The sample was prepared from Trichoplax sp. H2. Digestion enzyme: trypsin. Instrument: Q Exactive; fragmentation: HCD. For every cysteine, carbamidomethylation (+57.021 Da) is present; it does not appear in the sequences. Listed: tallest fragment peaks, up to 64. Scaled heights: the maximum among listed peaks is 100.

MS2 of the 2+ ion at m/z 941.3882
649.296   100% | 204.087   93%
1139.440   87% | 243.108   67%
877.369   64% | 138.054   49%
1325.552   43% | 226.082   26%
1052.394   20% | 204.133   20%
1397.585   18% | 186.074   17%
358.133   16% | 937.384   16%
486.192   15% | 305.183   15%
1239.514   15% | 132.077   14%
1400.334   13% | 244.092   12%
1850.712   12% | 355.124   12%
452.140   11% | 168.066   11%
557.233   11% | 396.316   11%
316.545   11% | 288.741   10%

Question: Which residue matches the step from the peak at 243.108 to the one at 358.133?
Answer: Observed difference: 115.025. Matching residue: aspartate (D). Residue mass: 115.027.

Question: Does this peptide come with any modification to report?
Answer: None to report.

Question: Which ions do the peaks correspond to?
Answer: 204.13: y2, 226.08: b2-NH3, 243.11: b2, 244.09: int. QD, 305.18: y3, 358.13: b3, 486.19: b5, 557.23: b6, 649.30: y6, 937.38: y8, 1052.39: y9, 1139.44: y10, 1325.55: y12

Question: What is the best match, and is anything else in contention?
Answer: {"NQDGAASVSDCQPCSTGK": "secure"}

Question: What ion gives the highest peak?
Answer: Peak m/z 649.296 -> y6: the last 6 residues (PCSTGK), charge 1+.

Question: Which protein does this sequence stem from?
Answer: Uncharacterized protein (TRIADDRAFT_55968, B3RTL5, Trichoplax adhaerens), residues 5094 to 5111.

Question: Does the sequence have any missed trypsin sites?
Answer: Zero.